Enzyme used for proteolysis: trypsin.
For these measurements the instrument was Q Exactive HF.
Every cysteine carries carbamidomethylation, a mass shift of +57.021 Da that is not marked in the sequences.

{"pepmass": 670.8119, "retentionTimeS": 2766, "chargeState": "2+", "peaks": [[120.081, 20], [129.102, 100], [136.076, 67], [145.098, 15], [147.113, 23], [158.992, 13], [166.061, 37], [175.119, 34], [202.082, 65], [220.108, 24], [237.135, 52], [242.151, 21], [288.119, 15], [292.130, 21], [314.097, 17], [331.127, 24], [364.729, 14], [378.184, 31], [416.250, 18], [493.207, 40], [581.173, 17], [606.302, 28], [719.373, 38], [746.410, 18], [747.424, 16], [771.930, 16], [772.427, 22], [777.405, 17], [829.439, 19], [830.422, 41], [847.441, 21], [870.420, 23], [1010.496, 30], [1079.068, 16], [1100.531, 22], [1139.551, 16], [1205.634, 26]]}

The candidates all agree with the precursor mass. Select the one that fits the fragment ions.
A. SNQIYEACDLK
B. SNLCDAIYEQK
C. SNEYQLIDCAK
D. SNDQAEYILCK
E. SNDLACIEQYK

Option C: SNEYQLIDCAK.

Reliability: secure, 99%
Fragment annotation:
y1	147.113
y3	378.184
y4	493.207
y5	606.302
y6	719.373
y7	847.441
y8	1010.496
y9	1139.551
b2	202.082
b3	331.127
y1-H2O	129.102
y7-H2O	829.439
y7-NH3	830.422
b3-NH3	314.097
QL internal	242.151
YQ internal	292.130
immonium Y	136.076